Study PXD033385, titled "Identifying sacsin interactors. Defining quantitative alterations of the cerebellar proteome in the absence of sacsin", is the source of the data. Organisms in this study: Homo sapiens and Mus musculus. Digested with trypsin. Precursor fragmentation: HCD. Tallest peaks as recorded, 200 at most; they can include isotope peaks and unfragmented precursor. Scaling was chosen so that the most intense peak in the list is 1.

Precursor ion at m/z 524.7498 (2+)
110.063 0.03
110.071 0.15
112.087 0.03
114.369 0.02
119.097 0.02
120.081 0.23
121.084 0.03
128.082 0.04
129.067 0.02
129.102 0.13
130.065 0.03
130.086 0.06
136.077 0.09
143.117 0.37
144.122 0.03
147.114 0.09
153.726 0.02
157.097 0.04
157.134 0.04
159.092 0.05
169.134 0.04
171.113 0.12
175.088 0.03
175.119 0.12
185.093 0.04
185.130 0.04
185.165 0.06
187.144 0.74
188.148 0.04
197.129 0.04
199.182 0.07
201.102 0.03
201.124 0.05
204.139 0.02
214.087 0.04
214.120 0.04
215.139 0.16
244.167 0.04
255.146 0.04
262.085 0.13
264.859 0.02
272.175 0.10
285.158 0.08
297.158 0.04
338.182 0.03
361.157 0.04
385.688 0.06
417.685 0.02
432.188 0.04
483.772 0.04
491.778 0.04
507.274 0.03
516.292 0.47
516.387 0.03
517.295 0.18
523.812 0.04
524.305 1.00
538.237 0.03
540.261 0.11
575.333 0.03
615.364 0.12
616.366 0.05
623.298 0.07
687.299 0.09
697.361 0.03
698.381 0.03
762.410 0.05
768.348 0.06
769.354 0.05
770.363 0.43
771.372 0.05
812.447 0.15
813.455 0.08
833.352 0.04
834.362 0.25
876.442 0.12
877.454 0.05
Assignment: TIFM(ox)W(ox)YR - 0.90
Calculated monoisotopic mass: 1047.4848 Da
Precursor mass error: +0.2 ppm
Bond coverage: 5 of 6
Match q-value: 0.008
Observed mass: 1047.485 Da
Stretches of unproven order: T1-I2
Matched peaks:
m/z 187.144: a2+
m/z 770.363: y5-CH4SO+
m/z 834.362: y5+
m/z 120.081: F immonium
m/z 215.139: b2+
m/z 175.119: y1+
m/z 540.261: y3+
m/z 136.077: Y immonium
m/z 687.299: y4+
m/z 623.298: y4-CH4SO+
m/z 385.688: y5-CH4SO++
m/z 771.372: y5-CH4SO+ M+1
m/z 159.092: W immonium
m/z 188.148: a2+ M+1
m/z 197.129: b2-H2O+
m/z 338.182: y2+
m/z 121.084: F immonium M+1
m/z 112.087: R-NH3 immonium
m/z 417.685: y5++